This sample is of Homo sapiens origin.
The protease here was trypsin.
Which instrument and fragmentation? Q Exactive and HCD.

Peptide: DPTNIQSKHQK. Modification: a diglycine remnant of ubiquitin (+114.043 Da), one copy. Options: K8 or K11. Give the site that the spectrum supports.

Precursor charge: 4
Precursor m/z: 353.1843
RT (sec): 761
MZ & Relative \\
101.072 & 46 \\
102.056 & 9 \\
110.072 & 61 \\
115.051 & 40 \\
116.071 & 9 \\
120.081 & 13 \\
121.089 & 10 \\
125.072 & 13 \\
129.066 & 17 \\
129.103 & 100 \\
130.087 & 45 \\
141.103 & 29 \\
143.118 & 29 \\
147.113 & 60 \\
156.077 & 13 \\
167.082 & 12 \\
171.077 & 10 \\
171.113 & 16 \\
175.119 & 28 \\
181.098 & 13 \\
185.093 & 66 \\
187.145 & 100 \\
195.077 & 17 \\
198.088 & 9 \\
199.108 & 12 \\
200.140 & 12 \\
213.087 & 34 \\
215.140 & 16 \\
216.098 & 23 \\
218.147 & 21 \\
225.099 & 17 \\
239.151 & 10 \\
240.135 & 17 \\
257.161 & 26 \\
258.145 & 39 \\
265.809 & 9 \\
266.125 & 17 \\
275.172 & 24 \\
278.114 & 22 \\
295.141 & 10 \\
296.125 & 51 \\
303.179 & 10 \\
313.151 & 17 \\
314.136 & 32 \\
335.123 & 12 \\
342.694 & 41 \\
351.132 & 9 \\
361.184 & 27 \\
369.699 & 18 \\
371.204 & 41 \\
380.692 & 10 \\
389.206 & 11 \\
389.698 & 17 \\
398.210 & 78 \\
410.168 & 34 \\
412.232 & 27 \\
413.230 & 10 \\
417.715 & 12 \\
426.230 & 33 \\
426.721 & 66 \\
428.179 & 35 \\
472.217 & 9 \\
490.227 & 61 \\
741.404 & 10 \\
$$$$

A fit to y1 at 147.113, y2 at 275.172 and y3 at 412.232 is obtained with K8 and not with K11. The modification is on K8: DPTNIQSK[GG]HQK.

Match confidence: confident, 99%
Fragment assignments: 147.11 -> y1, 275.17 -> y2, 412.23 -> y3, 741.40 -> y5, 371.20 -> y5++, 213.09 -> b2, 314.14 -> b3, 428.18 -> b4, 129.10 -> y1-H2O, 130.09 -> y1-NH3, 257.16 -> y2-H2O, 258.15 -> y2-NH3, 426.23 -> y6-H2O++, 426.72 -> y6-NH3++, 195.08 -> b2-H2O, 296.13 -> b3-H2O, 410.17 -> b4-H2O, 185.09 -> a2, 295.14 -> int(PTN-H2O), 313.15 -> int(PTN), 101.07 -> imm Q, 110.07 -> imm H